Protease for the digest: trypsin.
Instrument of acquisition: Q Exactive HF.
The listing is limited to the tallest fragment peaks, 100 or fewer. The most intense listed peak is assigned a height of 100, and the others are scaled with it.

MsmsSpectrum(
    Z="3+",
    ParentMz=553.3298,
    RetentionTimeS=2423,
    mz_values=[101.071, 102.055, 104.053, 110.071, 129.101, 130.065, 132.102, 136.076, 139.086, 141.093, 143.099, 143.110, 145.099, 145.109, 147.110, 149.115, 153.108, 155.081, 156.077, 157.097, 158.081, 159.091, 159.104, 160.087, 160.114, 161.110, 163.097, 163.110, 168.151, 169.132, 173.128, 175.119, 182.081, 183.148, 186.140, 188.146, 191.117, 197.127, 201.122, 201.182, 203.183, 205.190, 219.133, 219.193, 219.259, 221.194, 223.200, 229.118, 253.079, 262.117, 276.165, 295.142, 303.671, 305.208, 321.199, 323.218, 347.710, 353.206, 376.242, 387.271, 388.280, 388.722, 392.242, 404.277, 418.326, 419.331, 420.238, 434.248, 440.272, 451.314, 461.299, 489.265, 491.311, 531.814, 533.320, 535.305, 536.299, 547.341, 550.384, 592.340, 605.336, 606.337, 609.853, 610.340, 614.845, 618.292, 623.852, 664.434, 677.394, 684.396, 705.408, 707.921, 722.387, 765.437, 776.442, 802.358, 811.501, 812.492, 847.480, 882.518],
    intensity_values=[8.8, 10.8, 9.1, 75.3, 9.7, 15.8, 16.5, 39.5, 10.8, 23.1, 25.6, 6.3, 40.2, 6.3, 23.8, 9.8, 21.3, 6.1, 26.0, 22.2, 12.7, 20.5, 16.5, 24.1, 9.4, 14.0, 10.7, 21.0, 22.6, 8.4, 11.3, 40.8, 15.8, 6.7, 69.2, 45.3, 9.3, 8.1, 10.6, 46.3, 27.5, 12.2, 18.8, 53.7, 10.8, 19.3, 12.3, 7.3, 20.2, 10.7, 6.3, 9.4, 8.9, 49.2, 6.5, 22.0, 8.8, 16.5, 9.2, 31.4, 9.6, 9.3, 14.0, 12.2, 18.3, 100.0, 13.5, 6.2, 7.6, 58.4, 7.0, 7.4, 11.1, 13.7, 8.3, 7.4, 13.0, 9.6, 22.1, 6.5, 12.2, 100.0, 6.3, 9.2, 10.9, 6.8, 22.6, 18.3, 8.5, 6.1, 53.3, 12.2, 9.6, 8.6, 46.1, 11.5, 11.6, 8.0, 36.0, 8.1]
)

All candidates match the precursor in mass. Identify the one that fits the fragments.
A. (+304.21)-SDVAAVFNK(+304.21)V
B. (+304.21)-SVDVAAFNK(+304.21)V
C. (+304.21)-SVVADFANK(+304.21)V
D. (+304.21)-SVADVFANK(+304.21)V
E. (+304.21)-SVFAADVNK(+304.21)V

The peptide is (+304.21)-SVDVAAFNK(+304.21)V (B). Matched b and y ion counts: 7 for A, 9 for B, 6 for C, 6 for D and 4 for E.

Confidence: confident, 99%
What each peak is:
b3: 606.337
b4: 705.408
b5: 776.442
b6: 847.480
y2: 550.384
y3: 664.434
b1: 392.242
y4: 811.501
b2: 491.311